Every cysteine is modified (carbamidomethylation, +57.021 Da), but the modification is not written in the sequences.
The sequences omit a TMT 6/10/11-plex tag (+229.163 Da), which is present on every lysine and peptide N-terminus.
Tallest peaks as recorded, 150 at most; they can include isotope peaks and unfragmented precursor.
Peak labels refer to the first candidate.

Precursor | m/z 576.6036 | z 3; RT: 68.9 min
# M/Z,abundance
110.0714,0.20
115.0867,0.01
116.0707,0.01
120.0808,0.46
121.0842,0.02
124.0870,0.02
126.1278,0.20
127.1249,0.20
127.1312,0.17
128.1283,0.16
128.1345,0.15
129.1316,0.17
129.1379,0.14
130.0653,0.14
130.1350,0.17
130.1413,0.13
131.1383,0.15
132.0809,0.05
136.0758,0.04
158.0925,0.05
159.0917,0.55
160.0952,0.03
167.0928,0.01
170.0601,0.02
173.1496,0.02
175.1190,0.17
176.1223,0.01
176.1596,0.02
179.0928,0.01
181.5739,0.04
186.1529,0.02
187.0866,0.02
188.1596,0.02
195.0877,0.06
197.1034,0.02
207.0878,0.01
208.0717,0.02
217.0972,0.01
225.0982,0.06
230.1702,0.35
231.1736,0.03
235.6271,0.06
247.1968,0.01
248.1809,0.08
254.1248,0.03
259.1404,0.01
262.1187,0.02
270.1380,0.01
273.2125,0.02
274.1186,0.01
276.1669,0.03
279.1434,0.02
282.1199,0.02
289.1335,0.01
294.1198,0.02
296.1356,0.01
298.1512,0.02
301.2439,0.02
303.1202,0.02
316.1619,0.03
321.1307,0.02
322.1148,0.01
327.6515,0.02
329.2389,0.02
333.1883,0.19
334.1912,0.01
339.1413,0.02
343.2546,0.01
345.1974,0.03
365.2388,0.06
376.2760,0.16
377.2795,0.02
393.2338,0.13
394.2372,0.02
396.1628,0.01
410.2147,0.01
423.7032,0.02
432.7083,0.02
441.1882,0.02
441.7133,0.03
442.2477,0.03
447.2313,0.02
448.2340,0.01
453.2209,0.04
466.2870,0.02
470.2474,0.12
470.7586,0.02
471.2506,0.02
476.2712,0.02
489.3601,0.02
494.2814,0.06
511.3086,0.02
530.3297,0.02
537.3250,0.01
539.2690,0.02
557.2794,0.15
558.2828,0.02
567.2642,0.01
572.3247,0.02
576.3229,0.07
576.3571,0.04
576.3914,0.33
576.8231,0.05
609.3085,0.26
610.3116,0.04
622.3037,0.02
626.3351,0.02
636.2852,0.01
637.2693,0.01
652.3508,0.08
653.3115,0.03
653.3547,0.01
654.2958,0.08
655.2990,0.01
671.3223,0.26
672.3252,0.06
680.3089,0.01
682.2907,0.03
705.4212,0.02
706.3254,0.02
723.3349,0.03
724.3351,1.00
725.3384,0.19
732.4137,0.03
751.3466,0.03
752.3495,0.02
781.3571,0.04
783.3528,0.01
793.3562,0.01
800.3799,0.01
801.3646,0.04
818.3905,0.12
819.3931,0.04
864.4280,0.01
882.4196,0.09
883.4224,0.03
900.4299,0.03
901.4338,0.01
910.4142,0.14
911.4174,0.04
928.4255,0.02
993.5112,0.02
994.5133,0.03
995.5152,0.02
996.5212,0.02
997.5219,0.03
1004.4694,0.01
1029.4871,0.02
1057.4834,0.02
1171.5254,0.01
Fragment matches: 110.0714 (immonium H), 120.0808 (immonium F), 121.0842 (immonium F iso1), 126.1278 (reporter ion), 127.1249 (reporter ion), 127.1312 (reporter ion), 128.1283 (reporter ion), 128.1345 (reporter ion), 129.1316 (reporter ion), 129.1379 (reporter ion), 130.1350 (reporter ion), 130.1413 (reporter ion), 131.1383 (reporter ion), 136.0758 (immonium Y), 158.0925 (y1-NH3), 159.0917 (immonium W), 160.0952 (immonium W iso1), 167.0928 (HG-CO internal), 175.1190 (y1), 176.1223 (y1 iso1), 195.0877 (HG internal), 197.1034 (SH-CO internal), 207.0878 (SH-H2O internal), 225.0982 (SH internal), 230.1702 (intact tag), 231.1736 (intact tag iso1), 235.6271 (y4²⁺), 259.1404 (y2-NH3), 262.1187 (FN internal), 270.1380 (y5-H2O²⁺), 276.1669 (y2), 279.1434 (y5²⁺), 282.1199 (SHG internal), 296.1356 (HGT internal), 316.1619 (y3-NH3), 321.1307 (NSH-H2O internal), 327.6515 (y6-NH3²⁺), 333.1883 (y3), 334.1912 (y3 iso1), 339.1413 (NSH internal), 365.2388 (a1), 393.2338 (b1), 394.2372 (b1 iso1), 396.1628 (NSHG internal), 453.2209 (y4-NH3), 466.2870 (a2), 470.2474 (y4), 471.2506 (y4 iso1), 476.2712 (b2-H2O), 494.2814 (b2), 539.2690 (y5-H2O), 557.2794 (y5), 558.2828 (y5 iso1), 609.3085 (b3), 610.3116 (b3 iso1), 653.3115 (y6-H2O), 654.2958 (y6-NH3), 655.2990 (y6-NH3 iso1), 671.3223 (y6), 672.3252 (y6 iso1), 706.3254 (b4-H2O), 724.3351 (b4), 725.3384 (b4 iso1), 800.3799 (y7-H2O), 801.3646 (y7-NH3), 818.3905 (y7), 819.3931 (y7 iso1), 882.4196 (a5), 883.4224 (a5 iso1), 910.4142 (b5), 911.4174 (b5 iso1), 1004.4694 (y8), 1029.4871 (a6), 1057.4834 (b6), 1171.5254 (b7)
Candidate: YTDDWFNSHGTR
P(correct): 0.99
Modifications: only the fixed ones
Monoisotopic mass: 1726.7902 Da
Intensity explained: 76%
Cleavages seen: 11 of 11
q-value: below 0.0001
Source protein: Neuroendocrine convertase 2 (Pcsk2, P21661)
Position in protein: 199-210
Species: Mus musculus
Measured neutral mass: 1726.789 Da
Order not shown by the fragments: none

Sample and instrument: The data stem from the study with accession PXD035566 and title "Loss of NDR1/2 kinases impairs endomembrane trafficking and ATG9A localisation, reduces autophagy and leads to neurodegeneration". The specimen is from Mus musculus. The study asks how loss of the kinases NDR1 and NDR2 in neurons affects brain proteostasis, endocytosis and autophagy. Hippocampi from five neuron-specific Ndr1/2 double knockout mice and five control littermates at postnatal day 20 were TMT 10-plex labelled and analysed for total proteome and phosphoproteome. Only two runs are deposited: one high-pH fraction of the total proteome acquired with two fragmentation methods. The sample: strain: C57BL/6J background; material: hippocampus; time: postnatal day 20; extract: total proteome (phospho-enrichment flow-through), high-pH reversed-phase fraction; tmt mix: 5 control and 5 Ndr1/2 double knockout hippocampi; fraction: high-pH fraction 4. enzyme=trypsin. Instrument used: Orbitrap Eclipse. Fragmentation used: HCD.